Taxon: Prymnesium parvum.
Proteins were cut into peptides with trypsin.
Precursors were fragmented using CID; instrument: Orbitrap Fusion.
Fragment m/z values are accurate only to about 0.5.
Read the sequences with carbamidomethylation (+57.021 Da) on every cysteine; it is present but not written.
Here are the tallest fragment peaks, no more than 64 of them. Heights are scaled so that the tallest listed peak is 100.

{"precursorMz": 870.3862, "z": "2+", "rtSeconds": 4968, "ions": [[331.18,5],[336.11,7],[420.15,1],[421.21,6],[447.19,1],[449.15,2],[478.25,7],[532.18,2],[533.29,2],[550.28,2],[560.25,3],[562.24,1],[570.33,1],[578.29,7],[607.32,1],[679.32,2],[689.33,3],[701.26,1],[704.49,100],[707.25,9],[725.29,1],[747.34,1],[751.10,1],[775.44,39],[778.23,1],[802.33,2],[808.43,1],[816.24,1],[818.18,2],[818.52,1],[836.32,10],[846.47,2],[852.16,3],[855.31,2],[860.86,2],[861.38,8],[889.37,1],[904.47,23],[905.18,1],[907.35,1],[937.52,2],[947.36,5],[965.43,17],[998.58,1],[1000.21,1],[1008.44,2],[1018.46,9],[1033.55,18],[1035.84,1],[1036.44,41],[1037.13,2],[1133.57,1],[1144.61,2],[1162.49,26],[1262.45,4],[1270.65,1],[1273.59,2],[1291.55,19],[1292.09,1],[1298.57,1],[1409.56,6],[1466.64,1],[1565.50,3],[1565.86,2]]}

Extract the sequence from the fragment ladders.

Charge 2+ and m/z 870.3862 put the neutral mass of the precursor at 1738.758 Da.

y ions, from the C-terminus, starting at water plus a proton (19.018):
y(n) 331.18: +312.16 = possibly R + R
y(n) 478.25: +147.07 = F
y(n) 607.32: +129.07 = E
y(n) 704.49: +97.17 = P
y(n) 775.44: +70.95 = A
y(n) 904.47: +129.03 = E
y(n) 1033.55: +129.08 = E
y(n) 1162.49: +128.94 = E
y(n) 1291.55: +129.06 = E
Delta (MH+ - last y): 448.22 = a stretch that the mass alone does not identify

b ions read from the N-terminal end; the starting point is a proton (1.007):
b(n) 336.11: +335.10 = a stretch that the mass alone does not identify
b(n) 449.15: +113.04 = L/I
b(n) 578.29: +129.14 = E
b(n) 707.25: +128.96 = E
b(n) 836.32: +129.07 = E
b(n) 965.43: +129.11 = E
b(n) 1036.44: +71.01 = A
b(n) 1262.45: +226.01 = a gap that fits E + P, or L/I + L/I (order open)
b(n) 1409.56: +147.11 = F
From the end of the b ladder to the whole peptide (MH+, less water): 312.19 = possibly R + R

Combined: {335.10}LEEEEAPEF{312.16}. These steps give only the mass of each gap. L is written for L/I.

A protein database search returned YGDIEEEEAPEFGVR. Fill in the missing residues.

335.10 Da is YGD, whose residues add up to 335.112.
312.16 Da is GVR, whose residues add up to 312.191.
Peptide mass: 1738.769 Da (calculated).

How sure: very high, 99%
Annotated peaks: y3 at 331.18 | b3 at 336.11 | a4 at 421.21 | b4 at 449.15 | y4 at 478.25 | b5-H2O at 560.25 | b5 at 578.29 | y5 at 607.32 | b6-H2O at 689.33 | y6 at 704.49 | b6 at 707.25 | y7 at 775.44 | b7 at 836.32 | p-H2O(2+) at 861.38 | y8 at 904.47 | b8-H2O at 947.36 | b8 at 965.43 | b9-H2O at 1018.46 | y9 at 1033.55 | b9 at 1036.44 | y10 at 1162.49 | b11 at 1262.45 | y11-H2O at 1273.59 | y11 at 1291.55 | b12 at 1409.56